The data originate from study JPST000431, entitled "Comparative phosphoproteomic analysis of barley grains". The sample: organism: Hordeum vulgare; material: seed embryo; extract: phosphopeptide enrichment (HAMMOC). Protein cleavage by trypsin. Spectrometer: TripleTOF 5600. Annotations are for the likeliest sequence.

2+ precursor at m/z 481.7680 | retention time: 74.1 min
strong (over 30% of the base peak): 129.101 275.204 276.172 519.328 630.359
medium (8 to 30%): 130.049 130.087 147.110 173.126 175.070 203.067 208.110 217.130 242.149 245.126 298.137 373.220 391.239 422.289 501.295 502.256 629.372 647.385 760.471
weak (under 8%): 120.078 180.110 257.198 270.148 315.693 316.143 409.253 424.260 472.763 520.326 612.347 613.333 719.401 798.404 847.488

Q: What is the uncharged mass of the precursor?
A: 961.521 Da, where the mass equals 2 times (m/z − 1.00728).

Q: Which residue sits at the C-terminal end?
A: It is lysine (K).

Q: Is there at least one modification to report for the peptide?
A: None.

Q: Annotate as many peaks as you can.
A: 147.11 -> y1 +K, 275.20 -> y2 +K, 519.33 -> y4 +PF, 647.39 -> y5 +Q, 760.47 -> y6 +L, 847.49 -> y7 +S, 424.26 -> y7(2+), 203.07 -> b2 +DS, 129.10 -> y1-18, 130.09 -> y1-17, 257.20 -> y2-18, 630.36 -> y5-17, 298.14 -> b3-18, 798.40 -> b7-18, 175.07 -> a2, 472.76 -> prec-18(2+), 242.15 -> internal LQ, 245.13 -> internal PF, 276.17 -> internal FK, 373.22 -> internal PFK, 120.08 -> F immonium

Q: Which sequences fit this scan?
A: DSLQPFKK
Confidence in the match: confident

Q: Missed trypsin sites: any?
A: The peptide has 1, after K7.

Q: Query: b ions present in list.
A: b2.